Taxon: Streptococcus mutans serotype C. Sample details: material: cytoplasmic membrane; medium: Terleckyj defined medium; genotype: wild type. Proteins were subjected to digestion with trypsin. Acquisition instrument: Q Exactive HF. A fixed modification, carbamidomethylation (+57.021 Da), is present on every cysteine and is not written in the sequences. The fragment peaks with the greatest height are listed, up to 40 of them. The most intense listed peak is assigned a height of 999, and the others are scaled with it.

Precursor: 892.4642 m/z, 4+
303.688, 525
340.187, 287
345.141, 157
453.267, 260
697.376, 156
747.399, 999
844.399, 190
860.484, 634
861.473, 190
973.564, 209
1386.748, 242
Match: TENIESAVAEENASGIPEIIIGDLQILPDAFVAK (low, 60%); else something unlisted (low, 40%)
Neutral mass: 3565.828 Da
Assignments:
m/z 340.187: int(IPE)
m/z 345.141: b3
m/z 453.267: int(IPEI)
m/z 747.399: y7
m/z 844.399: b8
m/z 860.484: y8
m/z 973.564: y9
m/z 1386.748: y13